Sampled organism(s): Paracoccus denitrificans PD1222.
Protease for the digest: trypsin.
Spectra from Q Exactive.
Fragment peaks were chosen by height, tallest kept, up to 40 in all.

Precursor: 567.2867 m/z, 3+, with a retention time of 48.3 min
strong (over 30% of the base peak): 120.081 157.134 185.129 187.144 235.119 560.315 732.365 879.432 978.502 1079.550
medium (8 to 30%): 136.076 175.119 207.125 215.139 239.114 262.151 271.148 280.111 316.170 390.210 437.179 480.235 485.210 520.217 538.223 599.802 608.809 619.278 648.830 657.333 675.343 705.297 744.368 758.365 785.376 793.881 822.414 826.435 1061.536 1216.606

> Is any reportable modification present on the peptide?
No modification to report.

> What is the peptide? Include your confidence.
LADSPHTVFGDGLQSR
Reliability: confident
Also possible: -

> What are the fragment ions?
175.119 → y1
262.151 → y2
390.210 → y3
560.315 → y5
675.343 → y6
732.365 → y7
879.432 → y8
978.502 → y9
1079.550 → y10
1216.606 → y11
608.809 → y11²⁺
657.333 → y12²⁺
758.365 → y14²⁺
793.881 → y15²⁺
185.129 → b2
1061.536 → y10-H2O
599.802 → y11-H2O²⁺
785.376 → y15-NH3²⁺
157.134 → a2
207.125 → int(PH-CO)
235.119 → int(PH)
239.114 → int(HT)
437.179 → int(DSPH)
120.081 → imm F